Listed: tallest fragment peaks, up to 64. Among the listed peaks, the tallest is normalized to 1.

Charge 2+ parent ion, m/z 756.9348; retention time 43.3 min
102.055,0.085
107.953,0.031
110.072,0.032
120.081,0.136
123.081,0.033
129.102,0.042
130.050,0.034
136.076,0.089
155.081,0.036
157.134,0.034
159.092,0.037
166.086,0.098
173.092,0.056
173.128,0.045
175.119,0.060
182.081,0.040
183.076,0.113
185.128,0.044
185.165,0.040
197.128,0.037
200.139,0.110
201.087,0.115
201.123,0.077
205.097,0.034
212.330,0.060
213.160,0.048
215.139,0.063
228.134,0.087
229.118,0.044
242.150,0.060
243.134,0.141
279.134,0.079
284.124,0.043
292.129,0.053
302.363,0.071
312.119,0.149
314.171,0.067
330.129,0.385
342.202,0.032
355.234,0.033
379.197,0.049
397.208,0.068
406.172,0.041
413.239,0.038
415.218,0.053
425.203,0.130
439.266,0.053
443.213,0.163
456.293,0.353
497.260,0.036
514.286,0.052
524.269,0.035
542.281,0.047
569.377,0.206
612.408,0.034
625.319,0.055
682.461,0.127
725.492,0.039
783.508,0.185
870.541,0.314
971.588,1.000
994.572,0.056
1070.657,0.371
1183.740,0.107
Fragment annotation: 102.06 [a1], 157.13 [internal LA-28], 173.09 [a2], 173.13 [internal VT-28], 175.12 [y1], 183.08 [b2-18], 185.13 [internal LA], 185.17 [internal LV-28], 197.13 [internal TL-18], 201.09 [b2], 201.12 [internal VT], 213.16 [internal LV], 215.14 [internal TL], 243.13 [internal EL], 312.12 [b3-18], 314.17 [internal AEL], 330.13 [b3], 342.20 [internal ELV], 413.24 [internal AELV], 415.22 [a4], 425.20 [b4-18], 439.27 [y4-17], 443.21 [b4], 456.29 [y4], 514.29 [a5], 524.27 [b5-18], 542.28 [b5], 569.38 [y5], 625.32 [b6-18], 682.46 [y6], 783.51 [y7], 870.54 [y8], 971.59 [y9], 1070.66 [y10], 1183.74 [y11]
Best match: EAELVTSTLLPLAR (almost certain)
Modifications: none | Calculated mass: 1511.8559 Da | Precursor mass error: -0.6 ppm | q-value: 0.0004 | Protein match: TolC family protein (JBJ86_09870, A0AAN5PK96) | Position in protein: 340-353 | Precursor neutral mass: 1511.855 Da | Order taken from the database: E1-A2, P11-A13

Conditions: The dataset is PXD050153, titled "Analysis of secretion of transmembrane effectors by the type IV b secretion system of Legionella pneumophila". The sample was taken from Legionella pneumophila. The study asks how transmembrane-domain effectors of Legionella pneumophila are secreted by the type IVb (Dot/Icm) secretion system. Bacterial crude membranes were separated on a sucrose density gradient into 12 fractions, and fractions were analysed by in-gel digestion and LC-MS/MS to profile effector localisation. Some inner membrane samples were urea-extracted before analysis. Protein cleavage by trypsin. Mass spectrometer Q Exactive, fragmentation HCD.